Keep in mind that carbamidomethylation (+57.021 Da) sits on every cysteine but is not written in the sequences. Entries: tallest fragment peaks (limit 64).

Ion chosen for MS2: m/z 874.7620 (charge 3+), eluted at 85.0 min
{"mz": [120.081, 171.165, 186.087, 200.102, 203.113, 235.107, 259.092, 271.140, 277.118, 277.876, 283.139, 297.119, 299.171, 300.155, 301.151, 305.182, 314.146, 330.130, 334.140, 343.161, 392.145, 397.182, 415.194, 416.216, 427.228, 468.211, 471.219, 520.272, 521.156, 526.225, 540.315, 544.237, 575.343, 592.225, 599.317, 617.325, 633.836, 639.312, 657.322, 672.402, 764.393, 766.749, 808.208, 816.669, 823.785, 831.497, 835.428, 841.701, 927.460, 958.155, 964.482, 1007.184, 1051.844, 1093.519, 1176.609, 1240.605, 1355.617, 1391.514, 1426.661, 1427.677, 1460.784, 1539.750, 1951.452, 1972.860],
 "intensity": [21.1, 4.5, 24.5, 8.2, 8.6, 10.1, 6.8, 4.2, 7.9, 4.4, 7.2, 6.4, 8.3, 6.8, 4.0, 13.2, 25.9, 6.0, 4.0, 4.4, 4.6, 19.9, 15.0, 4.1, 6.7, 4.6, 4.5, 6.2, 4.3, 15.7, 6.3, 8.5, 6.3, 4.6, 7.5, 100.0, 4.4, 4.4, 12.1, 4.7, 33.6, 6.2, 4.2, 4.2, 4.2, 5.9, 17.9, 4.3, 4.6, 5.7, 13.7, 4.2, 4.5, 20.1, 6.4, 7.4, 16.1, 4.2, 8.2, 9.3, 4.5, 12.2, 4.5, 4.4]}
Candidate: (+43.01)-AAQTELGQQILADFEEAFPSQGTK, confident, 99%
Error: +1.2 ppm
Species: Homo sapiens
Order not shown by the fragments: A1-A2, G7-I10, S20-Q21, G22-K24
Ion assignments: 305.182 [y(3)], 520.272 [y(5)], 617.325 [y(6)], 764.393 [y(7)], 835.428 [y(8)], 964.482 [y(9)], 1093.519 [y(10)], 1240.605 [y(11)], 1355.617 [y(12)], 1426.661 [y(13)], 1539.750 [y(14)], 186.087 [b(2)], 314.146 [b(3)], 415.194 [b(4)], 544.237 [b(5)], 657.322 [b(6)], 416.216 [y(4)-17], 599.317 [y(6)-18], 297.119 [b(3)-17], 397.182 [b(4)-18], 526.225 [b(5)-18], 639.312 [b(6)-18], 200.102 [int AQ], 259.092 [int EE], 277.118 [int FE], 283.139 [int AQT-18], 299.171 [int LGQ], 300.155 [int ELG], 301.151 [int AQT], 330.130 [int EEA], 334.140 [int ADF], 392.145 [int DFE], 427.228 [int LGQQ], 471.219 [int PSQGT], 120.081 [F immonium]

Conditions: In terms of species, the sample is from Homo sapiens. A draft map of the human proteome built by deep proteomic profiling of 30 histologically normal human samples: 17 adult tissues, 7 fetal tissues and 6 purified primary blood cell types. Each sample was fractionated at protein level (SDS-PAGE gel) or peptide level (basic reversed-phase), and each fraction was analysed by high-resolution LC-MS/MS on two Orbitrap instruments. Sample details: clinical group: histologically normal; time: adult; material: monocytes; extract: basic reversed-phase peptide fractionation; method: basic reversed-phase fractionation, LTQ Orbitrap Elite; fraction: 13. Enzyme: trypsin. Peptides were fragmented with HCD.